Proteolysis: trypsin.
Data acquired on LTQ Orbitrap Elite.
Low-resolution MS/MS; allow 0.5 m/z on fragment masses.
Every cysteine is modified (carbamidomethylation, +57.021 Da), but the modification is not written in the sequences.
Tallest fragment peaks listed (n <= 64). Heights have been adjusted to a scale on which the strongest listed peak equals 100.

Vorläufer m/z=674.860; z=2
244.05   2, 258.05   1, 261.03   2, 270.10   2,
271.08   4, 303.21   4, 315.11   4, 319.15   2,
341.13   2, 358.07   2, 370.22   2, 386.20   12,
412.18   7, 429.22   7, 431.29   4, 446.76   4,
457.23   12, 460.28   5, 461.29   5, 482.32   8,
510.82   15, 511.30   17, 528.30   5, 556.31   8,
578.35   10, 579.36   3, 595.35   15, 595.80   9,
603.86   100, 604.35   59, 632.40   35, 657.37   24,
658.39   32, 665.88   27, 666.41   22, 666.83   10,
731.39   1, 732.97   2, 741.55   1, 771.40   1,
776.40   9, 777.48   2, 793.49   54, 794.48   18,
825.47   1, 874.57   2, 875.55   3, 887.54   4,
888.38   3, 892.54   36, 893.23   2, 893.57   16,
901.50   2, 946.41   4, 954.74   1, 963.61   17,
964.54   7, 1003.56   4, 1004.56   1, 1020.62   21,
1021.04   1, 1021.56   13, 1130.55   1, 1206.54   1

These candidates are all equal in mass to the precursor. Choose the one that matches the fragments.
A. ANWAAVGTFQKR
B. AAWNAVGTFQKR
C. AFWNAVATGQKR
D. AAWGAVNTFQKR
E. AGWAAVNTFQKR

Option D. Matched b and y ions per candidate: 4 for A, 8 for B, 3 for C, 16 for D and 13 for E.

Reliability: 0.99
Explained peaks:
y10 2+: 603.86
y6: 793.49
y7: 892.54
prec-H2O 2+: 665.88
y9: 1020.62
y6 isotope: 794.48
y8: 963.61
y9 2+: 510.82
b5: 457.23
b4: 386.20
y4: 578.35
y6-NH3: 776.40
y8 2+: 482.32
b6: 556.31
a5: 429.22
y8 isotope: 964.54
a6: 528.30
y3: 431.29
y7 2+: 446.76
y9-NH3: 1003.56
y2: 303.21
y7-NH3: 875.55
y4 isotope: 579.36
b9-NH3: 901.50
y6-NH3 isotope: 777.48
y7-H2O: 874.57
b8: 771.40
y9-NH3 isotope: 1004.56